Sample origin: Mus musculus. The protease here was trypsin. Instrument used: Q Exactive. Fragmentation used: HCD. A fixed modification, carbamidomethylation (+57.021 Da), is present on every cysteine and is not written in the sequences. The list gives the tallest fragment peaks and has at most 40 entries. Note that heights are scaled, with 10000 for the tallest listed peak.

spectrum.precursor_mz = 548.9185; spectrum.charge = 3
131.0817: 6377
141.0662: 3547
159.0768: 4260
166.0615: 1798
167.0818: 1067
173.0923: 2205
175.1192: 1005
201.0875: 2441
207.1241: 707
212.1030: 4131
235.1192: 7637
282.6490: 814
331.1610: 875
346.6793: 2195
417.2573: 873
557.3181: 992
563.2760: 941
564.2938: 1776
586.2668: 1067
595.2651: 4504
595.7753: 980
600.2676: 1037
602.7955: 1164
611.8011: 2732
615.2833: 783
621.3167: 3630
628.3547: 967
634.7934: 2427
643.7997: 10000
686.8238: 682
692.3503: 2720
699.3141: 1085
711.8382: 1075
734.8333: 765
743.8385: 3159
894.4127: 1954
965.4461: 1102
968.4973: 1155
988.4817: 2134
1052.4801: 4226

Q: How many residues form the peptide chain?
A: Number of residues: 15.

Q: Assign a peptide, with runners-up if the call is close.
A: GTAEPHSASDAGM(ox)K(gg)R (confident, 99%)

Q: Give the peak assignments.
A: [(175.1192, "y1 +R"), (417.2573, "y2 +K(gg)"), (564.2938, "y3 +M(ox)"), (282.6490, "y3++"), (621.3167, "y4 +G"), (692.3503, "y5 +A"), (346.6793, "y5++"), (894.4127, "y7 +SD"), (965.4461, "y8 +A"), (1052.4801, "y9 +S"), (643.7997, "y11++ +PH"), (743.8385, "y13++ +AE"), (159.0768, "b2 +GT"), (557.3181, "y4-CH4SO"), (628.3547, "y5-CH4SO"), (988.4817, "y9-CH4SO"), (586.2668, "y10-H2O++"), (611.8011, "y11-CH4SO++"), (634.7934, "y11-H2O++"), (699.3141, "y12-H2O++"), (711.8382, "y13-CH4SO++"), (734.8333, "y13-H2O++"), (141.0662, "b2-H2O"), (212.1030, "b3-H2O"), (131.0817, "a2"), (173.0923, "internal-TA"), (201.0875, "internal-AE"), (207.1241, "internal-PH-CO"), (235.1192, "internal-PH")]

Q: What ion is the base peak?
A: At m/z 643.7997: y11++, corresponding to the last 11 residues (PHSASDAGMKR), charge 2+.

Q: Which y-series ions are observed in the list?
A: y1, y2, y3, y4, y5, y7, y8, y9, y11 and y13.

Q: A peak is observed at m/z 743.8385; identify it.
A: m/z: 743.8385 | Ion: y13++ | Description: the last 13 residues (AEPHSASDAGMKR), charge 2+